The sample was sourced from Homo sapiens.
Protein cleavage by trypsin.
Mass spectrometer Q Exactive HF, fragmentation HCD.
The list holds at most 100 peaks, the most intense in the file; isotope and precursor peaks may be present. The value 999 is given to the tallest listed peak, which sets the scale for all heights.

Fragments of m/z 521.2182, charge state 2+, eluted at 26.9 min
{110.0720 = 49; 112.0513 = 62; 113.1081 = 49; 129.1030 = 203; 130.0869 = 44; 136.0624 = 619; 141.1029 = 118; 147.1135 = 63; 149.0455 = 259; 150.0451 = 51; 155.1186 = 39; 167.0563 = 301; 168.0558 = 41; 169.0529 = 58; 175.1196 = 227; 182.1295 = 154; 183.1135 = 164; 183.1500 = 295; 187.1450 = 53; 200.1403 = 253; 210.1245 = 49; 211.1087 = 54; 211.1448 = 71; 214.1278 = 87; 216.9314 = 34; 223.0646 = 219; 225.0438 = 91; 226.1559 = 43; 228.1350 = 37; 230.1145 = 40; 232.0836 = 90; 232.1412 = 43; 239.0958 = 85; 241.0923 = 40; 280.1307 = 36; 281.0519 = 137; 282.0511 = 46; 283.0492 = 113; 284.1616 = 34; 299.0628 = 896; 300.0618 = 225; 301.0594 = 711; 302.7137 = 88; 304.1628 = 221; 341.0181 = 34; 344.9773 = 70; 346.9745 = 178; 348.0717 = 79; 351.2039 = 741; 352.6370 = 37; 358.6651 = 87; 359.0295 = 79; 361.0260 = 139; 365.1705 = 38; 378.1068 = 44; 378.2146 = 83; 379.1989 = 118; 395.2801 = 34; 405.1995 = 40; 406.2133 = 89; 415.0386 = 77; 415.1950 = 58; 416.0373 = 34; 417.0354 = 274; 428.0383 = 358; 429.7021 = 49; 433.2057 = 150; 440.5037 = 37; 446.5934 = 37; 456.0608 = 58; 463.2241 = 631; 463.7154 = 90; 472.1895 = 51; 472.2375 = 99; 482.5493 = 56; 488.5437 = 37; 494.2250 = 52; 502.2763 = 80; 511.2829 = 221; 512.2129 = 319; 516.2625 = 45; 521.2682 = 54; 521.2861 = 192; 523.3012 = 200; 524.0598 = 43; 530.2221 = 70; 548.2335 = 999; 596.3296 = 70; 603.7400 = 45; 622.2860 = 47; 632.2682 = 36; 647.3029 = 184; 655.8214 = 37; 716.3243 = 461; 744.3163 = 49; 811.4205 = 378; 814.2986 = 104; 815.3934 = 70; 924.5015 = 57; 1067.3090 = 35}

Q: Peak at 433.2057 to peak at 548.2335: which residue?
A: Measured gap 115.0278 versus residue mass 115.0269: a match to aspartate (D).

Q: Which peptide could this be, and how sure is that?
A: QVS[Phospho]VDEER
Chance of being right: 0.99

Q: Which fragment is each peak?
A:
175.1196: y1
304.1628: y2
433.2057: y3
548.2335: y4
647.3029: y5
814.2986: y6
228.1350: b2
415.1950: y3-H2O
530.2221: y4-H2O
716.3243: y6-H3PO4
358.6651: y6-H3PO4^2
815.3934: y7-H3PO4
210.1245: b2-H2O
211.1087: b2-NH3
378.1068: b3-NH3
200.1403: a2
512.2129: precursor-H2O^2

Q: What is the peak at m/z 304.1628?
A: Identity of m/z 304.1628: y2 - the last 2 residues (ER), charge 1+.